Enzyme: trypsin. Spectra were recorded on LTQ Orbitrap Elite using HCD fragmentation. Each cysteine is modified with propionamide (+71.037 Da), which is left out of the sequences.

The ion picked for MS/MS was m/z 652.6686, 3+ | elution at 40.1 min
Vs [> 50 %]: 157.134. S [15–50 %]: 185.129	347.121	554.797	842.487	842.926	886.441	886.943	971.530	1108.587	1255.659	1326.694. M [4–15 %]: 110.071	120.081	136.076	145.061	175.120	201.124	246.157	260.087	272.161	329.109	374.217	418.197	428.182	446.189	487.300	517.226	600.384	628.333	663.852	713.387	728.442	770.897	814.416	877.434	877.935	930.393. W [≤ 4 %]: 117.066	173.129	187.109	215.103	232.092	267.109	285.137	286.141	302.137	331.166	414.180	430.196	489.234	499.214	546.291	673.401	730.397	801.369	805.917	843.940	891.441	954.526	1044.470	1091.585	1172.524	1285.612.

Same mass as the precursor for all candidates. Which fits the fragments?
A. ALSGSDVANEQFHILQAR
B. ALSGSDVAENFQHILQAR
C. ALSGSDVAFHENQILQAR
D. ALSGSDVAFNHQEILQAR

C, that is, ALSGSDVAFHENQILQAR.

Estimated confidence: 99%
Fragment matches:
- 110.071: immonium H
- 117.066: internal SG-CO
- 120.081: immonium F
- 145.061: internal SG
- 157.134: a2
- 173.129: internal LS-CO
- 175.120: y1
- 185.129: b2
- 187.109: internal DV-CO
- 201.124: internal LS
- 215.103: internal DV
- 232.092: internal SGS
- 246.157: y2
- 260.087: internal GSD
- 267.109: internal HE
- 272.161: b3
- 285.137: internal FH
- 286.141: internal DVA
- 302.137: internal SDV
- 347.121: internal SGSD
- 374.217: y3
- 414.180: internal FHE
- 487.300: y4
- 554.797: y9^2+
- 600.384: y5
- 628.333: y10^2+
- 663.852: y11^2+
- 713.387: y12^2+
- 728.442: y6
- 770.897: y13^2+
- 814.416: y14^2+
- 842.487: y7
- 842.926: y15^2+
- 877.434: y16-H2O^2+
- 877.935: y16-NH3^2+
- 886.441: y16^2+
- 886.943: y16^2+ isotope
- 891.441: b17^2+
- 971.530: y8
- 1108.587: y9
- 1255.659: y10
- 1326.694: y11